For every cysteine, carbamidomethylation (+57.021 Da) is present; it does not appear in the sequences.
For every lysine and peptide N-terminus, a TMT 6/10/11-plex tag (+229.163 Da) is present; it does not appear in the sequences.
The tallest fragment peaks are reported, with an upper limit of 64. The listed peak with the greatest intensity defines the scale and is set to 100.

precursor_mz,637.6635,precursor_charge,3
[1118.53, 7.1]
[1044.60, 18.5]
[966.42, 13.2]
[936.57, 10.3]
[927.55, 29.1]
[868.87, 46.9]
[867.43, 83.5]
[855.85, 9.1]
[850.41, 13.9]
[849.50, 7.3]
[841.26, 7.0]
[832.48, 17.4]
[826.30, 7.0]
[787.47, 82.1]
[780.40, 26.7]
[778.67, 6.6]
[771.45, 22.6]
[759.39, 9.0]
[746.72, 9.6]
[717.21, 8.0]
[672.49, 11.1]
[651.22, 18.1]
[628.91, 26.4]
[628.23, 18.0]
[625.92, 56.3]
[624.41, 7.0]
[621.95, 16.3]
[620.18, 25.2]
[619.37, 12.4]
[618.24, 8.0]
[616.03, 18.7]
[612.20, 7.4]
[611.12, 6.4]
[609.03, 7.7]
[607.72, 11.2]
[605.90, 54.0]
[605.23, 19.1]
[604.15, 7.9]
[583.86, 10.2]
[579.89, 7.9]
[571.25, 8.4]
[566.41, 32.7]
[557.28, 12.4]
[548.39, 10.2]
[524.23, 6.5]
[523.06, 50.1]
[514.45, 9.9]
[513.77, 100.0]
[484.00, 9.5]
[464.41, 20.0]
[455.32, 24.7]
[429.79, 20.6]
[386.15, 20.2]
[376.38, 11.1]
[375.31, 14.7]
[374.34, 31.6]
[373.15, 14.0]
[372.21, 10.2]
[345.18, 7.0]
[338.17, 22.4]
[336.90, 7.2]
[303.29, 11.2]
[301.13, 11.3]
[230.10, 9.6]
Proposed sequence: SQLNVSSVSEQNAYR
P(correct): 0.99
Modifications: only the fixed ones
Chemical formula: C77[13C]4H132N23[15N]O29
Calculated monoisotopic mass: 1909.9697 Da
Precursor mass error: -0.5 ppm
Explained intensity: 53%
Bonds covered: 8 of 14
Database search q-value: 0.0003
From protein: Nucleic acid dioxygenase ALKBH1 (ALKBH1, Q13686)
Protein positions: 65-79
Protein's organism: Homo sapiens
Neutral mass: 1909.969 Da
Marked peaks: 513.77 b8-H2O++; 867.43 y7; 787.47 b13++; 523.06 b8++; 868.87 b14++; 566.41 b9++; 927.55 b7-H2O; 780.40 y6; 620.18 y11++; 771.45 b5; 338.17 y2; 464.41 b7-H2O++; 1044.60 b8; 651.22 y5; 621.95 b10-H2O++; 850.41 y7-NH3; 966.42 y8; 557.28 b9-H2O++; 672.49 b4; 484.00 y8++; 571.25 y10++

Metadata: The sample is from Homo sapiens. The sample: fraction: 18. For digestion, trypsin was used. Tandem mass spectra were obtained on Orbitrap Fusion Lumos by means of CID fragmentation. Fragment m/z values are accurate only to about 0.5.